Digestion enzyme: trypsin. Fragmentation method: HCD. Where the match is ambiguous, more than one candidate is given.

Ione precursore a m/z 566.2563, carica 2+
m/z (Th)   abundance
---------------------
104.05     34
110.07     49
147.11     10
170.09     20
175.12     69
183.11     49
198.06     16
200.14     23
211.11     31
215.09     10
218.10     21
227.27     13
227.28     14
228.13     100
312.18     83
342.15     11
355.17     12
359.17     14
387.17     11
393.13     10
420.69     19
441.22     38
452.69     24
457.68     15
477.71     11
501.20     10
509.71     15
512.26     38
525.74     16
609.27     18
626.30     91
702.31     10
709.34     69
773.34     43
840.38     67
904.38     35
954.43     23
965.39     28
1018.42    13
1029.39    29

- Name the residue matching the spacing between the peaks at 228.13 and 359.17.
  The observed gap, 131.04, agrees with the residue mass of methionine (M), 131.04.

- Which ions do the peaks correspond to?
  175.12 y1 +R, 312.18 y2 +H, 441.22 y3 +E, 512.26 y4 +A, 626.30 y5 +N, 773.34 y6 +M[Oxidation], 387.17 y6++, 904.38 y7 +M, 452.69 y7++, 1018.42 y8 +N, 509.71 y8++, 228.13 b2 +LN, 359.17 b3 +M, 609.27 y5-NH3, 709.34 y6-CH4SO, 355.17 y6-CH4SO++, 840.38 y7-CH4SO, 420.69 y7-CH4SO++, 954.43 y8-CH4SO, 477.71 y8-CH4SO++, 501.20 y8-NH3++, 211.11 b2-NH3, 342.15 b3-NH3, 200.14 a2, 393.13 internal-NMM[Oxidation], 104.05 imm M, 110.07 imm H

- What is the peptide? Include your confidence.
  LNMM[Oxidation]NAEHR
Conf.: 0.99
Could also be: none